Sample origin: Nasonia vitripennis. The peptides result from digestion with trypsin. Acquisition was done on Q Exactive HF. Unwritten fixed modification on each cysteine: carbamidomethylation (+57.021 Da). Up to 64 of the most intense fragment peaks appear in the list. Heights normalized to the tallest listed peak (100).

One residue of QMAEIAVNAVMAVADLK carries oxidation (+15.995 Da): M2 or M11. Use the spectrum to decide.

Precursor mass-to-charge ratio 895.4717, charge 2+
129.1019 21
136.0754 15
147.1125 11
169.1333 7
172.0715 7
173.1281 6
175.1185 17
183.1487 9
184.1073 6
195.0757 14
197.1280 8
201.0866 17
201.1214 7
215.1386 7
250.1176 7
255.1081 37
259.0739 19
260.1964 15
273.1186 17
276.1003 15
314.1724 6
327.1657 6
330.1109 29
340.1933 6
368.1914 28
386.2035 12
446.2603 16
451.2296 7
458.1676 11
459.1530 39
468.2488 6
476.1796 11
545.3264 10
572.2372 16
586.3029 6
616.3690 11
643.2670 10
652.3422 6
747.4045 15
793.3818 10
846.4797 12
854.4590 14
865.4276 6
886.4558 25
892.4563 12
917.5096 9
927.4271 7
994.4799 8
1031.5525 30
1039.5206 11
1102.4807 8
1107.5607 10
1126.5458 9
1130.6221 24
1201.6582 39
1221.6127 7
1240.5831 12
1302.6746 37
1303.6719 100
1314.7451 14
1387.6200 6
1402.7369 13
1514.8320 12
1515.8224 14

QM[Oxidation]AEIAVNAVMAVADLK, modified at M2. The observation of y10 at 1031.5525, y11 at 1130.6221 and y12 at 1201.6582 is consistent with M2 and inconsistent with M11.

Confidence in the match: probable, 90%
Identified fragments:
| m/z | ion |
|---|---|
| 147.11 | y1 |
| 260.20 | y2 |
| 446.26 | y4 |
| 545.33 | y5 |
| 616.37 | y6 |
| 747.40 | y7 |
| 846.48 | y8 |
| 917.51 | y9 |
| 1031.55 | y10 |
| 1130.62 | y11 |
| 1201.66 | y12 |
| 1314.75 | y13 |
| 1514.83 | y15 |
| 276.10 | b2 |
| 476.18 | b4 |
| 129.10 | y1-H2O |
| 259.07 | b2-NH3 |
| 330.11 | b3-NH3 |
| 458.17 | b4-H2O |
| 459.15 | b4-NH3 |
| 572.24 | b5-NH3 |
| 927.43 | b9-NH3 |
| 886.46 | prec-H2O²⁺ |
| 201.09 | internal AE |
| 314.17 | internal AEI |
| 1515.82 | y15+i |